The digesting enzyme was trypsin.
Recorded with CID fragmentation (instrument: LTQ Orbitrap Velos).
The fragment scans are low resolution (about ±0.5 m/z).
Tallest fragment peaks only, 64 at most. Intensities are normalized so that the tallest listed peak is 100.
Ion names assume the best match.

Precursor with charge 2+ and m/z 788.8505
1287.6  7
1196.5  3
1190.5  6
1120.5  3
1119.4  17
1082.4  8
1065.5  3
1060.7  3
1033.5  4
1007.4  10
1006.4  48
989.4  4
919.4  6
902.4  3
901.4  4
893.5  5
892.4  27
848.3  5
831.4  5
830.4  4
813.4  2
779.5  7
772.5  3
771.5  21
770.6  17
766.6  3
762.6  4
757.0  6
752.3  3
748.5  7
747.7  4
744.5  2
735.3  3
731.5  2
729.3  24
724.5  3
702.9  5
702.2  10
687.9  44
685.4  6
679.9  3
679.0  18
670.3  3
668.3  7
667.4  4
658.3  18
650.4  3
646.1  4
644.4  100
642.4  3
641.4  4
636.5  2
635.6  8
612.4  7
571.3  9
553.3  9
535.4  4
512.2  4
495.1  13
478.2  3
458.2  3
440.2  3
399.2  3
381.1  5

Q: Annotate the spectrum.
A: 381.1 = y3 | 495.1 = y4 | 658.3 = y5 | 729.3 = y6 | 892.4 = y7 | 1006.4 = y8 | 1119.4 = y9 | 1190.5 = y10 | 1287.6 = y11 | 644.4 = y11²⁺ | 687.9 = y12²⁺ | 458.2 = b5 | 571.3 = b6 | 685.4 = b7 | 848.3 = b8 | 919.4 = b9 | 1082.4 = b10 | 1196.5 = b11 | 478.2 = y4-NH3 | 989.4 = y8-NH3 | 679.0 = y12-H2O²⁺ | 440.2 = b5-H2O | 553.3 = b6-H2O | 668.3 = b7-NH3 | 830.4 = b8-H2O | 831.4 = b8-NH3 | 901.4 = b9-H2O | 1065.5 = b10-NH3 | 893.5 = y7 M+1 | 1007.4 = y8 M+1 | 1120.5 = y9 M+1

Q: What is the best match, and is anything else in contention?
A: SDSPALNYAYNSM[Oxidation]K [99%]

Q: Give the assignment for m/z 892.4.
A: The ion y7 gives the peak at m/z 892.4; it corresponds to the last 7 residues (YAYNSMK), charge 1+.

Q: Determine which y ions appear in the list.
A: y3, y4, y5, y6, y7, y8, y9, y10, y11 and y12.